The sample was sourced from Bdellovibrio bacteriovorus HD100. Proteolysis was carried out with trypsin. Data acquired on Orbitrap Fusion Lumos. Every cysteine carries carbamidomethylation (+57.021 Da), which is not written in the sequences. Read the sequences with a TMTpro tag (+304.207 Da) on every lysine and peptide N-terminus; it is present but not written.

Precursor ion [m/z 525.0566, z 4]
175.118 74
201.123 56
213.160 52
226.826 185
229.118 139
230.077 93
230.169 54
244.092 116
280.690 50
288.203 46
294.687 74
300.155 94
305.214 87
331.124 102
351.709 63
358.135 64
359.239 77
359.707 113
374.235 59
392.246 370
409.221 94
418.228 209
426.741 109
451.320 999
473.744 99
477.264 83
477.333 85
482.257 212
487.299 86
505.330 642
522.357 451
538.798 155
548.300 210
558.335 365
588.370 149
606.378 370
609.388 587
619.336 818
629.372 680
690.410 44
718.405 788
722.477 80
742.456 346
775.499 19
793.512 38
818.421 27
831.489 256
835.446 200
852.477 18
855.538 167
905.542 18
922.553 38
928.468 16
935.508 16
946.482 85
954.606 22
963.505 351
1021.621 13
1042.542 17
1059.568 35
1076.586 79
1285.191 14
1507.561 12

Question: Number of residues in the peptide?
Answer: A total of 14 residues.

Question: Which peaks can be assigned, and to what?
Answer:
ion	m/z
y1	451.320
y2	522.357
y3	609.388
y4	722.477
y5	793.512
y6	922.553
y7	1021.621
b1	392.246
b2	505.330
b3	606.378
b5	835.446
b6	963.505
b7	1076.586
y5-H2O	775.499
b3-H2O	588.370
b5-NH3	818.421
b6-NH3	946.482
b7-NH3	1059.568
a2	477.333
a6	935.508
LS internal	201.123
IV internal	213.160
VE internal	229.118
ND internal	230.077
DQ internal	244.092
VEA internal	300.155
TND internal	331.124
NDQ internal	358.135
whole tag	305.214

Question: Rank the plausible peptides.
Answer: SLTNDQIVEALSAK (high, 99%)
Probable co-eluting peptide: GDAAVLLAAQAIR/3 at m/z 524.98, with y1 175.118, y2 288.203, y3 359.239, b2 477.264, y4 487.299, b3 548.300, y5 558.335, b4 619.336, y6 629.372, b5 718.405, y7 742.456, b6 831.489, y8 855.538, y9 954.606